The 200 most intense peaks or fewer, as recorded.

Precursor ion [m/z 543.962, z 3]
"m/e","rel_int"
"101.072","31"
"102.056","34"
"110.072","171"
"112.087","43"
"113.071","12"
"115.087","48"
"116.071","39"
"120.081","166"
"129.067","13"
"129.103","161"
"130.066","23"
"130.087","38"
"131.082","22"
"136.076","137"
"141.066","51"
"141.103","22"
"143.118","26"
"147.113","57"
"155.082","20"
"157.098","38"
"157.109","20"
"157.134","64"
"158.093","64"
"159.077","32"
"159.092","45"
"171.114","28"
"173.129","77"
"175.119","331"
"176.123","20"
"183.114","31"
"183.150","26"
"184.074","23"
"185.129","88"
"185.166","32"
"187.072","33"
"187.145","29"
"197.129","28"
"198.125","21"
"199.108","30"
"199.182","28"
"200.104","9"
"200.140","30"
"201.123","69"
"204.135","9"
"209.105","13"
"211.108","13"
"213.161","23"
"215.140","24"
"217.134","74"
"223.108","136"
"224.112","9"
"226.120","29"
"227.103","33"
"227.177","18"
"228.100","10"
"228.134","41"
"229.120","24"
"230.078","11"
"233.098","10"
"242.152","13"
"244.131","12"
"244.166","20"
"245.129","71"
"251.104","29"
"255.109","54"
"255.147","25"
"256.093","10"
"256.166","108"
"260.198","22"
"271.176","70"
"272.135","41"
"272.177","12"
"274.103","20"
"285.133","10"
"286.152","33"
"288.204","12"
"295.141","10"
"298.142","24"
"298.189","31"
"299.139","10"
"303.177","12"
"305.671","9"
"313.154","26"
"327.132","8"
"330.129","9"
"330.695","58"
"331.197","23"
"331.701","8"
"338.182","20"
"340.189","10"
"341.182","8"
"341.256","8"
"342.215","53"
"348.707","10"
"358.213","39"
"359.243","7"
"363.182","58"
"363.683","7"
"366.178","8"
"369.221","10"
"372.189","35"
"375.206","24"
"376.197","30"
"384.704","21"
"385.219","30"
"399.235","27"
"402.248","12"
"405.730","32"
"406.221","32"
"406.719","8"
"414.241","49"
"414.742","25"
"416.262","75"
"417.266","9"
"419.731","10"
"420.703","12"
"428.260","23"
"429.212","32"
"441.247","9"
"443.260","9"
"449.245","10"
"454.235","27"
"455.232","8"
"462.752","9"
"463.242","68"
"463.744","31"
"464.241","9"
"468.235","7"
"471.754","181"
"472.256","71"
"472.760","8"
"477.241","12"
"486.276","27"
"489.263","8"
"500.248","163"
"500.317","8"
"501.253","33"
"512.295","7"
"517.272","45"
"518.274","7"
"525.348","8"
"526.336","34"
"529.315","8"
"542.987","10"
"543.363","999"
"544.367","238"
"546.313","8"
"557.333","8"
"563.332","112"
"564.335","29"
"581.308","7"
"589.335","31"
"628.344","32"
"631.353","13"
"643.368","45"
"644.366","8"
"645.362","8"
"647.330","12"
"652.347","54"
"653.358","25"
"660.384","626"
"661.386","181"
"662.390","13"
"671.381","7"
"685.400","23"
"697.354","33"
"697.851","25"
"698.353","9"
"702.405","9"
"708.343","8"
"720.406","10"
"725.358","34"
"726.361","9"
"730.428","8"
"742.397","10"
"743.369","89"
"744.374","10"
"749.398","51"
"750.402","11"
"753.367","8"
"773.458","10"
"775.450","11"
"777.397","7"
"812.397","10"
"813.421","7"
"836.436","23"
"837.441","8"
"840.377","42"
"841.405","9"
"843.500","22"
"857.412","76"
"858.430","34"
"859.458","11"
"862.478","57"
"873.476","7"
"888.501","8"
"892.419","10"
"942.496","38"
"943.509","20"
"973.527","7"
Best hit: DRLDKDNIPFLQR (99%)
Modifications: none; Theoretical neutral mass: 1628.8635 Da; Share of listed intensity explained: 33%; Cleavages seen: 11 of 12; Precursor neutral mass: 1628.864 Da
Explained peaks: y1 +R at 175.119, y2 +Q at 303.177, y3 +L at 416.262, y4 +F at 563.332, y5 +P at 660.384, y5^2+ at 330.695, y6 +I at 773.458, b2 +DR at 272.135, b3 +L at 385.219, b4 +D at 500.248, b5 +K at 628.344, b6 +D at 743.369, b6^2+ at 372.189, b7 +N at 857.412, b7^2+ at 429.212, y1-H2O at 157.109, y1-NH3 at 158.093, y2-NH3 at 286.152, y3-NH3 at 399.235, b2-NH3 at 255.109, b5-H2O^2+ at 305.671, b6-H2O at 725.358, b6-H2O^2+ at 363.182, b7-NH3 at 840.377, b7-NH3^2+ at 420.703, b8-NH3^2+ at 477.241, int(IPF) at 358.213, int(NIPF) at 472.256, imm Q at 101.072, imm R-NH3 at 112.087, imm F at 120.081, y1 13C at 176.123, y5^2+ 13C at 331.197, y5^2+ 13C2 at 331.701, b6-H2O^2+ 13C at 363.683, y3 13C at 417.266, b4 13C at 501.253, y4 13C at 564.335, y5 13C at 661.386, y5 13C2 at 662.390, b6-H2O 13C at 726.361, b6 13C at 744.374

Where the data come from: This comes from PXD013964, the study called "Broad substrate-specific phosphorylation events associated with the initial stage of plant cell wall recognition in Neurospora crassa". Organism(s): Neurospora crassa. The digestion used trypsin. These spectra were measured on Q Exactive.